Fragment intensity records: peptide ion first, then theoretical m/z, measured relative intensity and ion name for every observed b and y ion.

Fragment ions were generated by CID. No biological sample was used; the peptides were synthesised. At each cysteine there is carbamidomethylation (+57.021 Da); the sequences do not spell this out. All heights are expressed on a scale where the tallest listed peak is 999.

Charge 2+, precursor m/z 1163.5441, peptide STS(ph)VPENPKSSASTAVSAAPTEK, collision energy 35
474.2558 90 y4
545.2930 70 y5
616.3301 20 y6
703.3621 100 y7
717.8754 20 y15²⁺
766.4017 10 y16²⁺
795.2921 10 b7
802.4305 50 y8
823.4232 40 y17²⁺
873.4677 30 y9
891.4013 10 b18²⁺
936.4709 999 y19²⁺
974.5153 30 y10
975.4462 40 b20²⁺
986.0051 390 y20²⁺
1020.4398 260 b9
1025.9701 10 b21²⁺
1061.5474 70 y11
1069.5043 170 y21²⁺
1090.4913 20 b22²⁺
1107.4718 30 b10
1132.5845 80 y12
1219.6165 30 y13
1306.6486 50 y14
1434.7434 10 y15
1531.7963 120 y16
1623.7262 30 b16
1645.8391 30 y17
1710.7582 20 b17
1774.8817 10 y18
1852.8324 30 b19
1871.9346 20 y19

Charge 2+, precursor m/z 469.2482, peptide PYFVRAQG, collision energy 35
261.1234 330 b2
408.1918 120 b3
420.7218 10 y7²⁺
431.2361 280 y4
507.2602 20 b4
530.3045 200 y5
663.3613 40 b5
677.3729 999 y6
734.3984 20 b6
840.4363 140 y7

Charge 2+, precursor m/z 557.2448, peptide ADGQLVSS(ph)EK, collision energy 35
187.0713 70 b2
244.0928 130 b3
276.1554 110 y2
315.1307 40 y5²⁺
372.1514 120 b4
435.7021 50 y7²⁺
443.1537 490 y3
464.2128 310 y8²⁺
485.2354 270 b5
521.7263 300 y9²⁺
530.1858 999 y4
584.3038 480 b6
629.2542 609 y5
671.3359 120 b7
742.3383 480 y6
838.3342 20 b8
870.3969 70 y7
927.4183 170 y8
967.3768 50 b9

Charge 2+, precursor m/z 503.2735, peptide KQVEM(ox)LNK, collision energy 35
147.1128 36 y1
243.1396 71 b4²⁺
257.1608 71 b2
261.1557 143 y2
356.2292 214 b3
374.2398 143 y3
375.1967 36 y6²⁺
430.2207 214 b7²⁺
439.2260 107 y7²⁺
485.2718 892 b4
521.2752 250 y4
632.3073 107 b5
650.3178 285 y5
745.3913 178 b6
749.3862 785 y6
859.4342 392 b7
877.4448 999 y7

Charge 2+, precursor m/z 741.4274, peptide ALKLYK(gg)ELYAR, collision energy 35
246.1561 50 y2
295.1891 10 b5²⁺
313.2234 40 b3
409.2194 240 y3
426.3075 270 b4
447.2456 20 y6²⁺
522.3035 190 y4
528.7773 20 y7²⁺
537.3213 20 b8²⁺
585.3193 50 y8²⁺
589.3708 130 b5
618.8530 50 b9²⁺
649.3668 999 y9²⁺
651.3461 260 y5
654.3715 20 b10²⁺
705.9088 90 y10²⁺
831.5087 130 b6
893.4839 360 y6
960.5513 110 b7
1056.5472 769 y7
1073.6354 160 b8
1169.6313 539 y8
1236.6987 90 b9
1297.7263 40 y9
1307.7358 80 b10

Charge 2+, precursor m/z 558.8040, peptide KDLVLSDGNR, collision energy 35
175.1190 20 y1
244.1292 210 b2
328.7025 30 b6²⁺
346.1833 529 y3
357.2133 150 b3
456.2816 270 b4
461.2103 130 y4
494.7565 10 y9²⁺
548.2423 490 y5
569.3657 120 b5
656.3978 60 b6
661.3264 999 y6
760.3948 380 y7
771.4247 400 b7
828.4462 10 b8
873.4789 430 y8
942.4891 20 b9
988.5058 709 y9

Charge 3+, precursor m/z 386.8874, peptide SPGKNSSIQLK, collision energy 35
147.1128 63 y1
185.0921 114 b2
185.6079 25 b4²⁺
242.1135 38 b3
242.6293 25 b5²⁺
251.1734 51 y4²⁺
260.1969 38 y2
286.1454 89 b6²⁺
294.6894 25 y5²⁺
329.6614 405 b7²⁺
338.2054 25 y6²⁺
370.2085 139 b4
450.2327 51 b9²⁺
459.2744 38 y8²⁺
484.2514 101 b5
487.7851 999 y9²⁺
501.3395 329 y4
506.7747 38 b10²⁺
536.3115 278 y10²⁺
571.2834 25 b6
588.3715 76 y5
658.3155 25 b7
675.4036 25 y6
789.4465 25 y7

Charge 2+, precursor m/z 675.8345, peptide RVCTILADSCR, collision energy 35
335.1496 20 y2
416.2075 10 b3
422.1816 819 y3
517.2551 20 b4
537.2086 40 y4
548.2497 10 y9²⁺
608.2457 30 y5
630.3392 200 b5
721.3298 40 y6
743.4233 80 b6
814.4604 100 b7
834.4138 40 y7
929.4873 999 b8
935.4615 30 y8
1016.5193 50 b9
1095.4922 40 y9
1176.5500 50 b10
1194.5605 60 y10

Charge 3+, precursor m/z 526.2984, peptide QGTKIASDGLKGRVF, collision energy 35
166.0863 60 y1
303.6897 40 y5²⁺
388.7425 500 y7²⁺
446.2560 20 y8²⁺
478.2773 100 y4
489.7720 30 y9²⁺
581.8326 130 y11²⁺
606.3722 60 y5
645.8801 20 y12²⁺
656.8702 170 b13²⁺
696.4039 50 y13²⁺
706.4044 999 b14²⁺
801.4101 20 b8

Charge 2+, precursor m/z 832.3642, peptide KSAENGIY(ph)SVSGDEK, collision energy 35
276.1554 290 y2
287.1714 30 b3
350.6848 10 b7²⁺
391.1823 50 y3
416.2140 150 b4
448.2038 190 y4
472.1997 10 b8²⁺
482.6866 230 y8²⁺
515.7157 40 b9²⁺
530.2569 80 b5
535.2358 599 y5
539.2286 10 y9²⁺
565.2499 20 b10²⁺
567.7394 30 y10²⁺
587.2784 50 b6
624.7608 50 y11²⁺
634.3043 140 y6
637.2767 20 b12²⁺
689.2821 50 y12²⁺
694.7901 20 b13²⁺
700.3624 250 b7
721.3363 400 y7
724.8007 160 y13²⁺
759.3114 130 b14²⁺
768.3167 220 y14²⁺
943.3921 180 b8
964.3659 669 y8
1030.4241 60 b9
1077.4500 150 y9
1129.4926 470 b10
1134.4714 839 y10
1216.5245 160 b11
1248.5144 490 y11
1273.5460 70 b12
1377.5570 60 y12
1388.5730 999 b13
1448.5941 220 y13
1517.6156 290 b14
1535.6261 280 y14

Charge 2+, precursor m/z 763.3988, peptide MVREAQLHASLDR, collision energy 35
290.1459 22 y2
387.2173 89 b3
403.2299 22 y3
470.2540 33 y8²⁺
483.2529 100 b8²⁺
490.2620 89 y4
505.7725 22 y9²⁺
516.2599 89 b4
518.7715 289 b9²⁺
561.2991 166 y5
562.2875 111 b10²⁺
570.2938 44 y10²⁺
587.2970 44 b5
618.8295 55 b11²⁺
648.3444 144 y11²⁺
676.3430 189 b12²⁺
697.8786 100 y12²⁺
698.3580 289 y6
715.3556 144 b6
811.4421 155 y7
828.4396 155 b7
939.5007 100 y8
965.4985 133 b8
1010.5378 255 y9
1036.5356 100 b9
1123.5677 11 b10
1139.5803 222 y10
1236.6517 33 b11
1351.6787 999 b12

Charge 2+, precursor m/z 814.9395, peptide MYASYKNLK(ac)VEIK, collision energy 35
260.1969 180 y2
295.1111 140 b2
366.1482 160 b3
386.2524 20 y6²⁺
389.2395 140 y3
429.6944 20 b7²⁺
453.1802 80 b4
486.2364 20 b8²⁺
488.3079 220 y4
507.3213 40 y8²⁺
571.2892 120 b9²⁺
588.8530 150 y9²⁺
616.2435 110 b5
620.8234 50 b10²⁺
632.3690 310 y10²⁺
658.4134 370 y5
667.8876 719 y11²⁺
685.3447 170 b11²⁺
741.8867 60 b12²⁺
744.3385 90 b6
749.4192 290 y12²⁺
771.4975 250 y6
858.3815 70 b7
885.5404 999 y7
971.4655 130 b8
1013.6354 679 y8
1141.5710 330 b9
1176.6987 360 y9
1240.6394 350 b10
1263.7307 350 y10
1334.7678 320 y11
1369.6820 529 b11
1482.7661 220 b12
1497.8312 10 y12

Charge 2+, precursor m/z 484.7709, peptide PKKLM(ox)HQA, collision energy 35
218.1135 90 y2
226.1550 160 b2
354.2500 50 b3
355.1725 100 y3
436.2446 70 y7²⁺
440.2471 999 b7²⁺
467.3340 170 b4
502.2079 80 y4
614.3694 50 b5
615.2919 130 y5
743.3868 280 y6
751.4283 130 b6
871.4818 20 y7

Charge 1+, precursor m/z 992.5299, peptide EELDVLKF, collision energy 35
294.1812 110 y2
372.1765 300 b3
407.2653 350 y3
487.2035 270 b4
506.3337 280 y4
586.2719 989 b5
621.3607 140 y5
699.3560 999 b6
734.4447 360 y6
827.4509 110 b7
863.4873 130 y7